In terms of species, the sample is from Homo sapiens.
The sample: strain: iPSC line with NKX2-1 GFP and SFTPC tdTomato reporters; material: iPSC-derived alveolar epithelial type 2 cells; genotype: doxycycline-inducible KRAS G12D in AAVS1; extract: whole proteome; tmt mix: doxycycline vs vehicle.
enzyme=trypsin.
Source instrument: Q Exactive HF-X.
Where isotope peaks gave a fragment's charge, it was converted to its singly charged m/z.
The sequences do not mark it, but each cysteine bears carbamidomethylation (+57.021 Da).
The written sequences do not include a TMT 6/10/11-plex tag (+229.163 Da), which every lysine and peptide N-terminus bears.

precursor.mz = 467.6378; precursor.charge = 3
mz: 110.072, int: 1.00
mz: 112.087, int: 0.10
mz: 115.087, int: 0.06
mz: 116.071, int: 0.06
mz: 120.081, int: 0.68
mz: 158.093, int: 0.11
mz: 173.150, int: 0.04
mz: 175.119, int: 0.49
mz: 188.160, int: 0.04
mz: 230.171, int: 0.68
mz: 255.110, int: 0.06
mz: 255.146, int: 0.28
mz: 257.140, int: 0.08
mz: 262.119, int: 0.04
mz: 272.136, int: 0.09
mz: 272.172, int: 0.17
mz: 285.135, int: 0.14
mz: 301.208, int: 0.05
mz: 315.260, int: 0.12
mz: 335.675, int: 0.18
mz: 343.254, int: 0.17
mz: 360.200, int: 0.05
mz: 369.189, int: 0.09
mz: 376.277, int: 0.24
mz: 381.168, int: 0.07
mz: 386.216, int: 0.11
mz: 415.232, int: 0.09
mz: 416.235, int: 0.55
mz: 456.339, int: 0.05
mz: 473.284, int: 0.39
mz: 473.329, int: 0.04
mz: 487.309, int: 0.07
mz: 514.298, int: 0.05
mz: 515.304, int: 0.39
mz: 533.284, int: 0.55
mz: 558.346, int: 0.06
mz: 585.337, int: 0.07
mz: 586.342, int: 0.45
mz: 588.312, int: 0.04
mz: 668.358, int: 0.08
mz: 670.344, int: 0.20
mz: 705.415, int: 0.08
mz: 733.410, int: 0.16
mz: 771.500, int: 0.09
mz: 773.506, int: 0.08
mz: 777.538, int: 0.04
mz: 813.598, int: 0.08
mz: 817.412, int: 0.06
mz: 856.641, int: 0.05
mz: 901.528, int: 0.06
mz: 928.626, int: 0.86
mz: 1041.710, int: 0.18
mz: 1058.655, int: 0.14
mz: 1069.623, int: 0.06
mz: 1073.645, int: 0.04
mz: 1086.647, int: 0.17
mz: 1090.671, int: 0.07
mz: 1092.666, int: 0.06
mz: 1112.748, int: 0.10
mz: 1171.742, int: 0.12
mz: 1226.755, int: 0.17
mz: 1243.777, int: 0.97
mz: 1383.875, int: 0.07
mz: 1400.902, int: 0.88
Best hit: ILKDIANR 98%
Elemental formula: C57[13C]8H115N15[15N]2O16
Calculated monoisotopic mass: 1399.8917 Da
Precursor error: -0.1 ppm
Matched intensity: 35%
Backbone bonds with an ion: 7 of 7
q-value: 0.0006
Taxon: Homo sapiens
Precursor neutral mass: 1399.892 Da
Stretches of unproven order: none
Peak annotations: 175.119 (y1); 360.200 (y3); 473.284 (y4); 588.312 (y5); 1058.655 (y7); 343.254 (b1); 456.339 (b2); 813.598 (b3); 928.626 (b4); 1041.710 (b5); 1112.748 (b6); 158.093 (y1-NH3); 272.136 (y2-NH3); 315.260 (a1); 1400.902 (p); 112.087 (Imm-R-NH3); 230.171 (intact tag)